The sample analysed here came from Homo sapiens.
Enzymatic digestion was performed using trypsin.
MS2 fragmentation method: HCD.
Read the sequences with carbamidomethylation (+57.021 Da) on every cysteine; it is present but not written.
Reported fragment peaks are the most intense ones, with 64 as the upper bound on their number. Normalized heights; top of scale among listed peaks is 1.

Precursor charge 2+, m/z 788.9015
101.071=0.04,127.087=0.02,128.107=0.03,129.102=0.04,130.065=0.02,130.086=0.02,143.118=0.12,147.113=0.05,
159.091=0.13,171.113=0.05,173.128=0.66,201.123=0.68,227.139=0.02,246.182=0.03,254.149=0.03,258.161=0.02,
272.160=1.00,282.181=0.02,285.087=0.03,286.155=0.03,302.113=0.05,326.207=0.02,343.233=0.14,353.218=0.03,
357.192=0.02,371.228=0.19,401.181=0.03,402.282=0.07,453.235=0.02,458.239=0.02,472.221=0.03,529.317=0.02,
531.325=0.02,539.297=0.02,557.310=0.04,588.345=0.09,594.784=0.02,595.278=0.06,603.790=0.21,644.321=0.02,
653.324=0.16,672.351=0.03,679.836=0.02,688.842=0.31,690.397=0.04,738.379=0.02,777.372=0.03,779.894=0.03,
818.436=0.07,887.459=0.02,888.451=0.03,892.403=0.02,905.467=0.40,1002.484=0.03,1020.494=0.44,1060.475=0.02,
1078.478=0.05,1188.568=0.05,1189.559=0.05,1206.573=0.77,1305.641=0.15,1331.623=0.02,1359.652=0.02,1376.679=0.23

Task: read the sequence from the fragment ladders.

The precursor sits at m/z 788.9015 with charge 2+, so the neutral mass is 1575.788 Da.

Reading from the C-terminal end, the y series starts at water plus a proton (19.018):
y1 147.113: +128.095 = K
y2 246.182: +99.069 = V
y3 402.282: +156.100 = R
y4 531.325: +129.043 = E
y5 588.345: +57.020 = G
y7 818.436: +230.091 = a gap that fits E + T, or M + V (order open)
y8 905.467: +87.031 = S
y9 1020.494: +115.027 = D
y10 1206.573: +186.079 = W
y11 1305.641: +99.068 = V
y12 1376.679: +71.038 = A
From the final y ion to the full peptide (MH+): 200.12 = a gap that fits L/I + S, or T + V (order open)

b series, read from the N-terminus, beginning at a proton (1.007):
b2 201.123: +200.116 = a gap that fits L/I + S, or T + V (order open)
b3 272.160: +71.037 = A
b4 371.228: +99.068 = V
b5 557.310: +186.082 = W
b? 1331.623: +774.313 = a stretch that the mass alone does not identify
Mass difference, last b ion to MH+ minus H2O: 227.16 = a gap that fits K + V (order open)

What the steps support is [gap 200.116]AVWDS[gap 230.091]GERVK; they leave the rest open.

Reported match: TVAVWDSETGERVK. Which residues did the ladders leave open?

200.116 = TV (calculated 200.116)
230.091 = ET (calculated 230.090)
The whole peptide comes to 1575.789 Da, against 1575.788 measured.

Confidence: 0.99
Explained peaks: y1-18 = 129.10, y1-17 = 130.09, internal VA-28 = 143.12, y1 = 147.11, imm W = 159.09, internal VA = 171.11, a2 = 173.13, b2 = 201.12, y2 = 246.18, b3-18 = 254.15, internal VW-28 = 258.16, b3 = 272.16, internal VW = 286.16, internal WD = 302.11, a4 = 343.23, b4-18 = 353.22, internal AVW = 357.19, b4 = 371.23, internal VWD = 401.18, y3 = 402.28, y8(2+) = 453.24, internal AVWD = 472.22, y4 = 531.33, b5-18 = 539.30, b5 = 557.31, y5 = 588.35, y10-18(2+) = 594.78, y10-17(2+) = 595.28, y10(2+) = 603.79, y11-18(2+) = 644.32, y11(2+) = 653.32, y12-18(2+) = 679.84, y12(2+) = 688.84, y13(2+) = 738.38, precursor-18(2+) = 779.89, y7 = 818.44, y8-18 = 887.46, y8 = 905.47, y9-18 = 1002.48, y9 = 1020.49, y10-18 = 1188.57, y10 = 1206.57, y11 = 1305.64, b12 = 1331.62, y12-17 = 1359.65, y12 = 1376.68